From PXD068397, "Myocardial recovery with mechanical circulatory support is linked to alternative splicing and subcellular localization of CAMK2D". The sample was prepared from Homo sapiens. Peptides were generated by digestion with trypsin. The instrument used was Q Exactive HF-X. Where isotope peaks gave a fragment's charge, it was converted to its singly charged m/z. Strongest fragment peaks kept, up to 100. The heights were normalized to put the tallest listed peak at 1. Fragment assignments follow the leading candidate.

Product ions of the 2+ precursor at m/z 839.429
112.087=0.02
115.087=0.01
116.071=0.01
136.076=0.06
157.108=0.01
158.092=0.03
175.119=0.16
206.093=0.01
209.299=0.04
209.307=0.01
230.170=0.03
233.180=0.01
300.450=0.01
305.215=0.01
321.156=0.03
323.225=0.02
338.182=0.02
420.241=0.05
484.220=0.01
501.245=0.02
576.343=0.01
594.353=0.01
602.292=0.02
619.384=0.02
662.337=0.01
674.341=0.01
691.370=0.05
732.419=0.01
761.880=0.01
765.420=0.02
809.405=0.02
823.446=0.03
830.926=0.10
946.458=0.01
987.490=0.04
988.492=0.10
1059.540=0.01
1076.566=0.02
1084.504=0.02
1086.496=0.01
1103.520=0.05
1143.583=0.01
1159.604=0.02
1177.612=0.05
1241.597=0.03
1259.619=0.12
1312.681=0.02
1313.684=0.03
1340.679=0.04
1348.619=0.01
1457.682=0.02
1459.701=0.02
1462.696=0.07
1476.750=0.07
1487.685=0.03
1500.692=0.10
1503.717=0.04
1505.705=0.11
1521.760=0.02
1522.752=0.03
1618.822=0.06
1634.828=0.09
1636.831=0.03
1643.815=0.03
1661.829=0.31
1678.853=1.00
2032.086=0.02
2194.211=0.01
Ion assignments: [(175.119, "y1+ +R"), (338.182, "y2+ +Y"), (501.245, "y3+ +Y"), (602.292, "y4+ +T"), (987.490, "y8+"), (420.241, "b1+ +[TMTpro]-D"), (576.343, "b2+ +R"), (691.370, "b3+ +D"), (1076.566, "b7+"), (1177.612, "b8+ +T"), (1340.679, "b9+ +Y"), (157.108, "y1-H2O+"), (158.092, "y1-NH3+"), (321.156, "y2-NH3+"), (484.220, "y3-NH3+"), (1084.504, "y9-H2O+"), (1241.597, "y10-NH3+"), (674.341, "b3-NH3+"), (946.458, "b6-NH3+"), (1059.540, "b7-NH3+"), (1159.604, "b8-H2O+"), (1312.681, "a9+"), (112.087, "immonium R-NH3"), (136.076, "immonium Y"), (305.215, "cleaved tag")]
Rank 1: [TMTpro]-DRDGNTLTYYR (prob. 99%)
Backbone bonds with an ion: 7 of 10; Protein: Complement component C9 (C9, P02748); Measured neutral mass: 1676.843 Da; Order not fixed by the main ion series: G4-L7